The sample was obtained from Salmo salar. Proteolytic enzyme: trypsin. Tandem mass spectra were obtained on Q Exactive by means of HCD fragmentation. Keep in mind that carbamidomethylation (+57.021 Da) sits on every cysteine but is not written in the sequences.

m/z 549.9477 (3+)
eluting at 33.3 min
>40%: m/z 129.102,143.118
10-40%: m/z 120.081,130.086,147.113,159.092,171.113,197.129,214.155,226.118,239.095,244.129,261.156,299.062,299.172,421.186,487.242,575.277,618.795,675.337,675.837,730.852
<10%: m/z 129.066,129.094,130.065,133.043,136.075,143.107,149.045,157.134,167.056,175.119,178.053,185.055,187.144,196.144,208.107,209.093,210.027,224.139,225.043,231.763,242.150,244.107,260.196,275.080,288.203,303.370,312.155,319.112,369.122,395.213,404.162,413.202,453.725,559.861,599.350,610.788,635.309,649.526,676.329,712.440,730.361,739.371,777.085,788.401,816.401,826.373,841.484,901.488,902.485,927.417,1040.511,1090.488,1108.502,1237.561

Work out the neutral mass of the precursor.
First m/z − 1.00728, then × 3: 1646.821 Da.

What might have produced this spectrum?
  GIQLSGWRDTICNK (99%)

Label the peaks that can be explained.
147.11 → y1
261.16 → y2
421.19 → y3
635.31 → y5
453.73 → y7²⁺
575.28 → y9²⁺
618.80 → y10²⁺
675.34 → y11²⁺
739.37 → y12²⁺
171.11 → b2
299.17 → b3
129.10 → y1-H2O
130.09 → y1-NH3
244.13 → y2-NH3
404.16 → y3-NH3
730.36 → y12-H2O²⁺
730.85 → y12-NH3²⁺
143.12 → a2
214.16 → IQ-CO internal
242.15 → IQ internal
244.11 → GW internal
275.08 → CN internal
487.24 → SGWR internal
133.04 → immonium C(cam)
159.09 → immonium W
675.84 → y11²⁺ isotope